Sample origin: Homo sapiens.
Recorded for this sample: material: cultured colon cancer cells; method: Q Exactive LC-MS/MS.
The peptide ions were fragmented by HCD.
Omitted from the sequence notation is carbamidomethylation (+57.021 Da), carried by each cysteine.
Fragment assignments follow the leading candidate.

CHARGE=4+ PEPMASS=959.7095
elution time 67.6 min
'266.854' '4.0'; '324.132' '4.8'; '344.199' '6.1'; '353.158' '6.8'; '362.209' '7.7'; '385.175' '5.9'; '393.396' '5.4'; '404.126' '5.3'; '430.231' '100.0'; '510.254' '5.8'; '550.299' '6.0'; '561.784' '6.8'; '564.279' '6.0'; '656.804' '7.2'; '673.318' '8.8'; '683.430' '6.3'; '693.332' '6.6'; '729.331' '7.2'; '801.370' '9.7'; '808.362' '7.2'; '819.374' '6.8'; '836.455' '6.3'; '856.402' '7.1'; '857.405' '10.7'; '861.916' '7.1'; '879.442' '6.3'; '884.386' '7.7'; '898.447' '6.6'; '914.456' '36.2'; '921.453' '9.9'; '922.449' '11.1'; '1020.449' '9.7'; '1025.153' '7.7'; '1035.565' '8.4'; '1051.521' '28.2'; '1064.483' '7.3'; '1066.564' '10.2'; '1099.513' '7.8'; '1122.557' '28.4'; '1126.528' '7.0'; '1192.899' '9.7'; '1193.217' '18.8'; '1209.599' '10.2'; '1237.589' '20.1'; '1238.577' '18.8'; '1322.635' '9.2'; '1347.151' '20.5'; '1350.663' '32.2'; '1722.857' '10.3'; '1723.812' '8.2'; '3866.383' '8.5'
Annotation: y4 = 430.231, y8 = 914.456, y12 = 1350.663, y10 = 1122.557, y9 = 1051.521, y11 = 1237.589, y16 = 1722.857, y7 = 801.370, y6 = 673.318, b3 = 362.209, internal PDKICD = 729.331, y16^2+ = 861.916, b11-18 = 1126.528, y10^2+ = 561.784, b3-18 = 344.199, internal CDQ = 404.126, internal EGH = 324.132
Likeliest peptide: LFTSESVGEGHPDKICDQISDAVLDAHLQQDPDAK
Conf.: good, 90%
Chemical formula: C163H255N45O60S | Calculated mass: 3834.8007 Da | Backbone bonds with an ion: 10 of 34 | Stretches of unproven order: L1-T3, S4-I19, S20-V23, Q30-D31, P32-K35